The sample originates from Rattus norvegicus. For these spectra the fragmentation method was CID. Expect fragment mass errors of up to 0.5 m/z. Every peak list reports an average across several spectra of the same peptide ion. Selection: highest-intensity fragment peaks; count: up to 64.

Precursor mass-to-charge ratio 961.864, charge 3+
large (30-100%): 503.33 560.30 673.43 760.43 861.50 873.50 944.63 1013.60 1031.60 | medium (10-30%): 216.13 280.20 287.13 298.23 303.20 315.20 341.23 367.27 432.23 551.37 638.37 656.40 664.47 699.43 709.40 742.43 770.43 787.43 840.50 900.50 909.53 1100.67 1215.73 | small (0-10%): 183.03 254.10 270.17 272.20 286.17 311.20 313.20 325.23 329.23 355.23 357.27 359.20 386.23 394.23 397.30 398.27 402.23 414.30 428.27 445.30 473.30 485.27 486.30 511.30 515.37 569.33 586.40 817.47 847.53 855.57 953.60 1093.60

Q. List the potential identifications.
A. SGAVSTGNILLSPLSVATALSALSLGAEQR (0.99)

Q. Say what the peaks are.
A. 216.13 (b3) | 286.17 (y2-NH3) | 303.20 (y2) | 315.20 (b4) | 402.23 (b5) | 414.30 (y3-H2O) | 432.23 (y3) | 503.33 (y4) | 560.30 (y5 or b7) | 656.40 (y6-NH3 or b8-H2O) | 673.43 (y6) | 699.43 (b15++) | 742.43 (y7-H2O) | 760.43 (y7) | 770.43 (b9-NH3) | 787.43 (b9 or y16++) | 855.57 (y8-H2O) | 861.50 (b19-H2O++) | 873.50 (y8) | 900.50 (b10) | 944.63 (y9) | 1013.60 (b11) | 1031.60 (y10) | 1100.67 (b12) | 1215.73 (y12)